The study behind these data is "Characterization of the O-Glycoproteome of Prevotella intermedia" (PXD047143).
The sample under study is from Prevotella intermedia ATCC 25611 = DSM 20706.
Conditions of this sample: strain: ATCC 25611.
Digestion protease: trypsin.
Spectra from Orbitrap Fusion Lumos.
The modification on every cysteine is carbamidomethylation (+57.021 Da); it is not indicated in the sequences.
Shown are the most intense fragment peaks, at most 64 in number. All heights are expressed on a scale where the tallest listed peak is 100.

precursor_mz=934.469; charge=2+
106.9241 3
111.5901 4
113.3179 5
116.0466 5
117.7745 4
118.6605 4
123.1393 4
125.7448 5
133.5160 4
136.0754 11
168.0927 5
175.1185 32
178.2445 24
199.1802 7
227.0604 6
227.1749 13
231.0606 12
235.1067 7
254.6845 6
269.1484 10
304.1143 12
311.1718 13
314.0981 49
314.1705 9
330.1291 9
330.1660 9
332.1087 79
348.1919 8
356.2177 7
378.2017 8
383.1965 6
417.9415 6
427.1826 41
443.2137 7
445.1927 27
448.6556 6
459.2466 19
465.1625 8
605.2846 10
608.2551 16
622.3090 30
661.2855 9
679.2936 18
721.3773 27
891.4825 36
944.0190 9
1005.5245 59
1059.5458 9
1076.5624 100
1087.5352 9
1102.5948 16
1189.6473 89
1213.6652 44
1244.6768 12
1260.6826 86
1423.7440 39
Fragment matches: y1 +R 175.1185, y3 +FH 459.2466, y4 +Y 622.3090, y5 +V 721.3773, y7 +GI 891.4825, y8 +N 1005.5245, y9 +A 1076.5624, y10 +L 1189.6473, y11 +A 1260.6826, y12 +Y 1423.7440, b2 +DD 231.0606, b3 +T 332.1087, b4 +L 445.1927, b5 +Y 608.2551, b6 +A 679.2936, y4-NH3 605.2846, y9-NH3 1059.5458, b3-H2O 314.0981, b4-H2O 427.1826, b6-H2O 661.2855, a3 304.1143, internal YA 235.1067, internal DTL 330.1660, internal LYA 348.1919, internal TLY 378.2017, imm Y 136.0754
Likeliest peptide: DDTLYALANGIVYFHR, 99%
Calculated mass: 1866.9264 Da | Bond coverage: 12 of 15 | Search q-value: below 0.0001 | Protein: Large ribosomal subunit protein bL27 (rpmA, A0A0H5B463) | Protein's organism: Prevotella intermedia | Observed mass: 1866.923 Da | Order taken from the database: G10-I11, F14-H15